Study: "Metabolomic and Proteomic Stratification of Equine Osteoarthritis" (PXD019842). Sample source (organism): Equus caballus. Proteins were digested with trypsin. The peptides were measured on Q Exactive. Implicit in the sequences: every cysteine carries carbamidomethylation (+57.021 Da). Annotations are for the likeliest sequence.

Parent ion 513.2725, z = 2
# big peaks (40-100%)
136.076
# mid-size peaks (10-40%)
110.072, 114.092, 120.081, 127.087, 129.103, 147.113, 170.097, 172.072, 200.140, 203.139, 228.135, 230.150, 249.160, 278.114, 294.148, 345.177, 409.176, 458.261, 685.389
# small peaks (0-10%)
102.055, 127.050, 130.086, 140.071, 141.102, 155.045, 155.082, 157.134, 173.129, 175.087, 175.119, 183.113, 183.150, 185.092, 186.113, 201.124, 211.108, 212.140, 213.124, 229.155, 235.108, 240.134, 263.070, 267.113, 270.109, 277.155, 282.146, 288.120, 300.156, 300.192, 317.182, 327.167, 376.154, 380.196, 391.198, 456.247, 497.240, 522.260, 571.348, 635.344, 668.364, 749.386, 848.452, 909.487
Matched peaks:
147.11 → y1 +K
294.15 → y2 +M[Oxidation]
409.18 → y3 +D
522.26 → y4 +L
635.34 → y5 +I
749.39 → y6 +N
277.16 → b2 +IY
391.20 → b3 +N
129.10 → y1-18
130.09 → y1-17
230.15 → y2-64
345.18 → y3-64
458.26 → y4-64
571.35 → y5-64
685.39 → y6-64
848.45 → y7-64
249.16 → a2
376.15 → internal LDM[Oxidation]
456.25 → internal NILD
136.08 → imm. Y
Assignment: IYNILDM[Oxidation]K
Confidence: 99%
Mods: oxidation on M7
Molecular formula: C46H76N10O14S
Precursor mass error: +4.0 ppm
Share of listed intensity explained: 50%
Bonds covered: 6 of 7
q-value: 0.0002
Source protein: C4a anaphylatoxin (LOC100059239, A0A9L0R7H5)
Location: 1383-1390
Protein's organism: Equus caballus
Precursor neutral mass: 1024.530 Da
Order taken from the database: I1-Y2